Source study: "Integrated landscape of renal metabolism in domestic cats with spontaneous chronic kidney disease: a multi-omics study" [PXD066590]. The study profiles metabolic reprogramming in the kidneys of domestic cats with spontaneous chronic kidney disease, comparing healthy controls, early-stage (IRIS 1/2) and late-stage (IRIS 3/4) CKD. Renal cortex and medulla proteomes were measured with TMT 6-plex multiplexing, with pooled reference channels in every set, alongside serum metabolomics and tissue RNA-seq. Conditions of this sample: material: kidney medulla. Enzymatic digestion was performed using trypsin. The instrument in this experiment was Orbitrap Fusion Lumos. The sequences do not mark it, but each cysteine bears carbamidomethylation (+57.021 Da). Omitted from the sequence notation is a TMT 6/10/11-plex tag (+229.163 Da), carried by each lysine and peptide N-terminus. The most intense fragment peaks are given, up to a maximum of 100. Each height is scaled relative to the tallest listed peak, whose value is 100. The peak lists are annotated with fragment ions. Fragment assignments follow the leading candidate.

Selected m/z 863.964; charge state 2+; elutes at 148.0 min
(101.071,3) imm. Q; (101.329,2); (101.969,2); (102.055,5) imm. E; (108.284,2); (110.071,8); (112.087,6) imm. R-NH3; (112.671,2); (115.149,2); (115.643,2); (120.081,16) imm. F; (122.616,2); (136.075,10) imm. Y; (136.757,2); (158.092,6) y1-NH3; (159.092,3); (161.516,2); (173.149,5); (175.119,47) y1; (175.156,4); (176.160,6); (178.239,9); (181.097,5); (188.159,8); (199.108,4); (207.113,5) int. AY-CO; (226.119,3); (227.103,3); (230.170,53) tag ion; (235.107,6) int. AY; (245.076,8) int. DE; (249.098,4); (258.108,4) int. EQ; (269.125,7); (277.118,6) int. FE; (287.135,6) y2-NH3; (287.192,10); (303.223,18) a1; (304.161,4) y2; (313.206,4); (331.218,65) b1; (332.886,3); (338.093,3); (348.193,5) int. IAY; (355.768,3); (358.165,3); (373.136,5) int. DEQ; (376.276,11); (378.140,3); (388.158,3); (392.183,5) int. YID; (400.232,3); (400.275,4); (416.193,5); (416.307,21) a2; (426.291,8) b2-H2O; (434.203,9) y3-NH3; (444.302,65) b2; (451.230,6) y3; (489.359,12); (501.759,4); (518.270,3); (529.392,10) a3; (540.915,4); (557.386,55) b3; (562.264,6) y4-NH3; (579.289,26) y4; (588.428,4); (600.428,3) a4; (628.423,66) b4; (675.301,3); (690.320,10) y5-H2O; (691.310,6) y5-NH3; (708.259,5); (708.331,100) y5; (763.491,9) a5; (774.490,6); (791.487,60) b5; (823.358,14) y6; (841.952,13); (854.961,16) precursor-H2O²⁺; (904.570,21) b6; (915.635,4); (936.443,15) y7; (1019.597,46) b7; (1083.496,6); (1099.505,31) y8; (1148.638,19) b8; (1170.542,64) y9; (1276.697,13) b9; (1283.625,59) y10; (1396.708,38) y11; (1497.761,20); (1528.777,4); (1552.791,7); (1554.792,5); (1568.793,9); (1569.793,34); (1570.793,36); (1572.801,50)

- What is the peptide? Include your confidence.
  TIIAYIDEQFER
Posterior probability: 99%

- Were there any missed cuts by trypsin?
  No site was missed.